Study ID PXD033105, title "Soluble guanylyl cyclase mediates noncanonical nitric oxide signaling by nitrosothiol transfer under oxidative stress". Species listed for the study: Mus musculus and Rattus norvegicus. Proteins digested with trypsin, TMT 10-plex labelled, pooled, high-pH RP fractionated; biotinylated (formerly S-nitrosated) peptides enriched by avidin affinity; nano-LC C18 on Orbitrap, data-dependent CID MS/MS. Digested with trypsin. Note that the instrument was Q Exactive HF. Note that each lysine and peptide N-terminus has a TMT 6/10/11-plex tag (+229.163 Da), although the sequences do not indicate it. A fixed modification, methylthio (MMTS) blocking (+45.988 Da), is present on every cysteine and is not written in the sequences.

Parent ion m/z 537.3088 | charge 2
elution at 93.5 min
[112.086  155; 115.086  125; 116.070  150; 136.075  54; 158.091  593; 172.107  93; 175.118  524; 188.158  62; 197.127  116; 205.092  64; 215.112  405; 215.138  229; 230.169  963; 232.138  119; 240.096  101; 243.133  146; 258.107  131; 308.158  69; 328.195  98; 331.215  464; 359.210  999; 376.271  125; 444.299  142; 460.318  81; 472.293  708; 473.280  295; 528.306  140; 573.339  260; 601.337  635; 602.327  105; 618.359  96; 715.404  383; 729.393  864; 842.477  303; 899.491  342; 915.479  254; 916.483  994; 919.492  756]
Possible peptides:
#1 ELEQLGR (near certain)
Elemental formula: C43[13C]4H81N12[15N]O15
Backbone bonds with an ion: 6 of 6
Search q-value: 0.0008
Order not shown by the fragments: none
Fragment ions: 112.086 = imm. R-NH3, 158.091 = y1-NH3, 175.118 = y1, 215.112 = y2-NH3, 215.138 = internal-LE-CO, 230.169 = tag ion, 232.138 = y2, 240.096 = internal-EQ-H2O, 243.133 = internal-LE, 258.107 = internal-EQ, 328.195 = y3-NH3, 331.215 = a1, 359.210 = b1, 444.299 = a2, 472.293 = b2, 473.280 = y4, 528.306 = precursor-H2O++, 573.339 = a3, 601.337 = b3, 602.327 = y5, 715.404 = y6, 729.393 = b4, 842.477 = b5, 899.491 = b6